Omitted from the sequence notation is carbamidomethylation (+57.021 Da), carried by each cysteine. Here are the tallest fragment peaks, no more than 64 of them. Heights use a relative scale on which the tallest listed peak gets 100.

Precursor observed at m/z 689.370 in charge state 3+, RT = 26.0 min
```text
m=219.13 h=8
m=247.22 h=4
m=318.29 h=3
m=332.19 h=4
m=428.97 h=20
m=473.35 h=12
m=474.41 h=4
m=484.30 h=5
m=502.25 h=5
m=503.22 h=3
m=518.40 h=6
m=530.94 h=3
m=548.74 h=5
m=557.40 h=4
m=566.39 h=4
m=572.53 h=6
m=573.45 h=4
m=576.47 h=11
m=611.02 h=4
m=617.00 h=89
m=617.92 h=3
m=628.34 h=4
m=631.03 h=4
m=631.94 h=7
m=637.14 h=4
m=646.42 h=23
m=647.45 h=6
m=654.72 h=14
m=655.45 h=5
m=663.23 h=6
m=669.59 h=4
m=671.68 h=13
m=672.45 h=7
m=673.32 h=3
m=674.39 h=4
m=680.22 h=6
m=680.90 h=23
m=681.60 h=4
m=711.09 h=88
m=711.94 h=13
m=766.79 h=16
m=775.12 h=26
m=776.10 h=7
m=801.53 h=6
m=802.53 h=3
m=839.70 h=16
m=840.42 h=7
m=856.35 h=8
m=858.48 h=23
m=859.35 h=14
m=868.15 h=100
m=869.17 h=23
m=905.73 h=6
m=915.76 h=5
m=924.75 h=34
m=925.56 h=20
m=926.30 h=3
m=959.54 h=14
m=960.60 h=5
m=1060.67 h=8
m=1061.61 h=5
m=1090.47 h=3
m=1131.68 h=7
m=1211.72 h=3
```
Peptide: AFIGEQPTAPVVPSDGQKPK [0.99]
Chemical formula: C93H148N24O29
Calculated mass: 2065.0844 Da
Matched intensity: 58%
Taxon: Eubacterium limosum
Precursor neutral mass: 2065.088 Da
Fragment annotation:
  219.13 b2
  332.19 b3
  428.97 y8 2+
  518.40 b5
  557.40 y5
  576.47 y11 2+
  617.00 y18 3+
  628.34 b6-H2O
  646.42 b6
  647.45 b6 iso1
  654.72 b13 2+
  655.45 y6-NH3
  711.09 y14 2+
  775.12 y15 2+ or b16-H2O 2+
  839.70 y16 2+
  856.35 y8
  868.15 y17 2+
  924.75 y18 2+

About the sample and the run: organism=Eubacterium limosum. Sample details: strain: ATCC 8486; genome: CP019962.1; material: cells; treatment: gamma-butyrobetaine as growth substrate; dose: 50 mM; medium: defined anaerobic low salt medium. Protease for the digest: trypsin. Acquired on Orbitrap Fusion. Expect fragment mass errors of up to 0.5 m/z.